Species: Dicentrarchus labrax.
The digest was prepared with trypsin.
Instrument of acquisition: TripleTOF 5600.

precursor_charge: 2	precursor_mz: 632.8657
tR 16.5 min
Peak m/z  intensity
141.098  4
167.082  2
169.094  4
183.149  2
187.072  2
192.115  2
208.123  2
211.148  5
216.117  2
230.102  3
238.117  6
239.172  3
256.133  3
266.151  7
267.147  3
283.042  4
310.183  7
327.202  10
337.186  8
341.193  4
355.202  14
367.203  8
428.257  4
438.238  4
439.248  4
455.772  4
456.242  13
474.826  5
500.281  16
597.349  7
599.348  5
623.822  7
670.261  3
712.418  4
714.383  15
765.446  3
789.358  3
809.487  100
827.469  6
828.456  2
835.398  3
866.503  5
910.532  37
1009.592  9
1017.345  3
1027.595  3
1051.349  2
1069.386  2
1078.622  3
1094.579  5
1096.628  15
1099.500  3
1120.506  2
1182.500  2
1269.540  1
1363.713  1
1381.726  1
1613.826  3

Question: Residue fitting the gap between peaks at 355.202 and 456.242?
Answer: gap=101.040; residue=threonine (T); residue mass=101.048

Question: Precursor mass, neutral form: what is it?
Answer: From (m/z − 1.00728) × 2 we get 1263.717 Da.

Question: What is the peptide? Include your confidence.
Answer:
#1 APSVTPIVPVER | 99%

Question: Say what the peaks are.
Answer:
- 169.09: b2
- 238.12: b3-H2O
- 256.13: b3
- 327.20: a4
- 337.19: b4-H2O
- 355.20: b4
- 438.24: b5-H2O
- 455.77: y8(2+)
- 456.24: b5
- 500.28: y4
- 597.35: y11(2+)
- 599.35: y5
- 765.45: b8
- 809.49: y7
- 910.53: y8
- 1009.59: y9
- 1078.62: y10-H2O
- 1096.63: y10